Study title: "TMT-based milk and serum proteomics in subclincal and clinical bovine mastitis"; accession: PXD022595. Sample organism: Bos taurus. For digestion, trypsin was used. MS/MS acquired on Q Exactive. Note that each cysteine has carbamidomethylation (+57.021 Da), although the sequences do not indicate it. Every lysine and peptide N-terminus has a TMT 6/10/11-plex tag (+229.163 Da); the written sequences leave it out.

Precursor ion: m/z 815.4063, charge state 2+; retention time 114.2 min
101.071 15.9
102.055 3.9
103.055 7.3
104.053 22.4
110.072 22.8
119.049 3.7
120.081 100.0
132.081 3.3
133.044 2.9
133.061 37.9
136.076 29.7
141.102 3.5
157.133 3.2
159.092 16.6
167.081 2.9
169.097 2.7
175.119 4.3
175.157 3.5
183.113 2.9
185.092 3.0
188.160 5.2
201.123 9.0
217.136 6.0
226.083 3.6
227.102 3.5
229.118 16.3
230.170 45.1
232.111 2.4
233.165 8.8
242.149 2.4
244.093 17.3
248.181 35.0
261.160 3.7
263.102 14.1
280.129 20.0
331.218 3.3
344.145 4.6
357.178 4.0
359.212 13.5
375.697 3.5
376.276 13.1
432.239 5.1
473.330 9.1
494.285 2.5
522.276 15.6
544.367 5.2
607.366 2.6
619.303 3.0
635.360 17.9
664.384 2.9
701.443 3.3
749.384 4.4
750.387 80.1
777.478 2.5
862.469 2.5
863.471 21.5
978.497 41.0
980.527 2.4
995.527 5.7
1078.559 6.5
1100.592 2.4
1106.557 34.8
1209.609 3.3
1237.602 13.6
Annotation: 133.06: y1 | 280.13: y2 | 359.21: b1 | 522.28: b2 | 635.36: b3 | 750.39: b4 | 863.47: b5 | 978.50: b6 | 1106.56: b7 | 1237.60: b8 | 263.10: y2-NH3 | 331.22: a1 | 494.29: a2 | 607.37: a3 | 1078.56: a7 | 1209.61: a8 | 201.12: internal LD-CO | 229.12: internal LD | 233.17: internal IF-CO | 244.09: internal DQ | 261.16: internal IF | 344.15: internal DID | 357.18: internal IDQ | 101.07: Imm-Q | 102.06: Imm-E | 104.05: Imm-M | 120.08: Imm-F | 136.08: Imm-Y | 230.17: cleaved tag
Suggested sequence: EYLDIDQMIFN 0.99
Mods: only the fixed ones; Chemical formula: C71[13C]4H113N14[15N]O23S; Calculated mass: 1628.7959 Da; Share of listed intensity explained: 75%; Bonds covered: 10 of 10; Neutral mass: 1628.798 Da; Stretches of unproven order: none